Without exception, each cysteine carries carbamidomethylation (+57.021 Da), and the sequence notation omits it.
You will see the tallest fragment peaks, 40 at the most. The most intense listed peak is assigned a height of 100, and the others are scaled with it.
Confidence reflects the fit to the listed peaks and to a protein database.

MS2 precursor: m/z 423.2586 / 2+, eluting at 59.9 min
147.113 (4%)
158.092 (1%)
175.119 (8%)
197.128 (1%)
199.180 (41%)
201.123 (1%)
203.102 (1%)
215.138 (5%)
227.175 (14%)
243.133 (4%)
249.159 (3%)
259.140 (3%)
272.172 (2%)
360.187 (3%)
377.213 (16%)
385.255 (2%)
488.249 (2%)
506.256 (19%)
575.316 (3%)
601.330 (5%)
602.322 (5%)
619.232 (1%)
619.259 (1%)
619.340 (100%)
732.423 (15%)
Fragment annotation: 619.34 y5; 199.18 a2; 506.26 y4; 377.21 y3; 732.42 y6; 227.18 b2; 175.12 y1; 601.33 y5-H2O; 215.14 int(LE-CO); 243.13 int(LE); 259.14 y2-NH3; 360.19 y3-NH3; 488.25 y4-H2O; 203.10 int(TT); 158.09 y1-NH3
Rank 1: IILETTR
Certainty: near certain, 99%
Mods: none; Error: +1.0 ppm; Intensity explained: 91%; Backbone bonds with an ion: 5 of 6; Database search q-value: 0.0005; Protein: Peptidase (B9G79_10305, A0A1Z3N8Y4); Position in protein: 101-107; Organism: Bdellovibrio bacteriovorus; Stretches of unproven order: none

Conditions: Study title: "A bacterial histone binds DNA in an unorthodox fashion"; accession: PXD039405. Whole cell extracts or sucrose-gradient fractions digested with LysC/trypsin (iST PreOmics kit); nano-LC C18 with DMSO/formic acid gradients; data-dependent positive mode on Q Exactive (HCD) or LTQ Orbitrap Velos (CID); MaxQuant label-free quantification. Experimental condition: organism: Bdellovibrio bacteriovorus; material: cells; extract: whole cell extract; method: Q Exactive, HCD, 120 min gradient. Proteolysis: trypsin. Tandem mass spectra were obtained by HCD.